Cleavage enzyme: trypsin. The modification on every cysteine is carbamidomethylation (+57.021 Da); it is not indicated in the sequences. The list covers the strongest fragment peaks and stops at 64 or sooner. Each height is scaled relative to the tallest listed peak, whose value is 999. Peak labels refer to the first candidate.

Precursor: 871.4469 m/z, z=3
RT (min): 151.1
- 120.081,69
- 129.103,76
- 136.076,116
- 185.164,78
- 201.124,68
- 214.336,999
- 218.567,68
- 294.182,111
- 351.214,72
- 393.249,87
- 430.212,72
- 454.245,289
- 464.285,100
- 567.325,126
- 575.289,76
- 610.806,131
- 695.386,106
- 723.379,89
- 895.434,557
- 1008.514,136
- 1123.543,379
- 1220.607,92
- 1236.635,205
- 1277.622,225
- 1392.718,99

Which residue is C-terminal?
Lysine, i.e. K.

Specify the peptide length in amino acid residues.
The peptide has 26 residues.

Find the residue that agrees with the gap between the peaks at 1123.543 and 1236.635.
The distance between the peaks is 113.092, which fits the residue mass of leucine or isoleucine (L/I), 113.084.

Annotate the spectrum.
294.182 y2 +FK; 393.249 y3 +V; 464.285 y4 +A; 723.379 y7 +GMA; 895.434 y9 +GD; 1008.514 y10 +I; 1123.543 y11 +D; 1236.635 y12 +I; 1392.718 y14 +GV; 454.245 b4; 567.325 b5 +I; 695.386 b6 +Q; 1220.607 b12; 1277.622 b13 +G; 129.103 y1-H2O; 120.081 F immonium

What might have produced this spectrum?
APWVIQGPGENAGVIDIGDGMAAVFK, 0.99

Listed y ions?
y2, y3, y4, y7, y9, y10, y11, y12 and y14.

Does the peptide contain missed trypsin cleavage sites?
None.

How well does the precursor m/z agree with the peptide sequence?
The error is +3.2 ppm, given a calculated m/z of 871.4441.

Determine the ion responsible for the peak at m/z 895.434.
That peak, m/z 895.434, is y9: the last 9 residues (GDGMAAVFK), charge 1+.